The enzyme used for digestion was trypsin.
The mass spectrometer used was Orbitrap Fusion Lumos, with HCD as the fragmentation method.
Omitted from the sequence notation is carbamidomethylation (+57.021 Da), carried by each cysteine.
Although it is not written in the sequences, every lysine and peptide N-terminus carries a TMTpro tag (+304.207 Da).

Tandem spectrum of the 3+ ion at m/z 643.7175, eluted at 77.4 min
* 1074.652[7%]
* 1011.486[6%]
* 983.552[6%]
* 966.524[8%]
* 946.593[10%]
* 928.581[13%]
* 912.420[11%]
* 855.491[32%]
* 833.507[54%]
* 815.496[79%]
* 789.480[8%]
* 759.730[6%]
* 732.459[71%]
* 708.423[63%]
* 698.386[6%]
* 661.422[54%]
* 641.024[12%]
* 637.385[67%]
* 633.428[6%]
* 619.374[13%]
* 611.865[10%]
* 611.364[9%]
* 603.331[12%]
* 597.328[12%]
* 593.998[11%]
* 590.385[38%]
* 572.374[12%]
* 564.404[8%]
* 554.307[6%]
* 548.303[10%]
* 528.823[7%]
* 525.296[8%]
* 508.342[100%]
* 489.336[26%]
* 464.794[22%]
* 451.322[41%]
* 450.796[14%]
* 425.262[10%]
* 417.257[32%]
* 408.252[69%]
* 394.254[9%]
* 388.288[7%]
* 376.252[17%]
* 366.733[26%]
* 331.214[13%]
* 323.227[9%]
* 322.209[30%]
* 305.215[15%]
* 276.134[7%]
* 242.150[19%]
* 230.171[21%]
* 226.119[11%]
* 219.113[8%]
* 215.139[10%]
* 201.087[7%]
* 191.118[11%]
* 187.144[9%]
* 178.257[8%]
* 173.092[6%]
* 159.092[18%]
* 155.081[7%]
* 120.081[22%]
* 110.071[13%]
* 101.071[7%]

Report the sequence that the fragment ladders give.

The neutral mass of the precursor (m/z 643.7175, 3+) is 1928.131 Da.

We read the y series from the C-terminus, starting from water plus a proton (19.018):
y1 451.322: +432.304 = K(+304.21)
y2 508.342: +57.020 = G
y3 637.385: +129.043 = E
y4 708.423: +71.038 = A
y5 855.491: +147.068 = F
y6 983.552: +128.061 = Q
Spacing between the final y ion and MH+: 945.59 = residues left unassigned

Here is the b series, read from the N-terminus and starting from a proton (1.007):
b1 376.252: +375.245 = A with the terminal +304.21
b2 489.336: +113.084 = L/I
b3 590.385: +101.049 = T
b4 661.422: +71.037 = A
b5 732.459: +71.037 = A
b6 833.507: +101.048 = T
b7 946.593: +113.086 = L/I
b8 1074.652: +128.059 = Q

Calculated mass 1928.123 Da; matched peptide AITAATLQFAEGK. Telling L from I takes more than these masses.

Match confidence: 0.99
Peaks accounted for: 101.071 imm Q | 120.081 imm F | 155.081 internal-TA-H2O | 173.092 internal-TA | 187.144 internal-IT-CO | 191.118 internal-FA-CO | 201.087 internal-AE | 215.139 internal-IT | 219.113 internal-FA | 242.150 internal-LQ | 276.134 internal-QF | 305.215 tag ion | 376.252 b1 | 451.322 y1 | 489.336 b2 | 508.342 y2 | 572.374 b3-H2O | 590.385 b3 | 619.374 y3-H2O | 633.428 a4 | 637.385 y3 | 661.422 b4 | 708.423 y4 | 732.459 b5 | 815.496 b6-H2O | 833.507 b6 | 855.491 y5 | 928.581 b7-H2O | 946.593 b7 | 966.524 y6-NH3 | 983.552 y6 | 1074.652 b8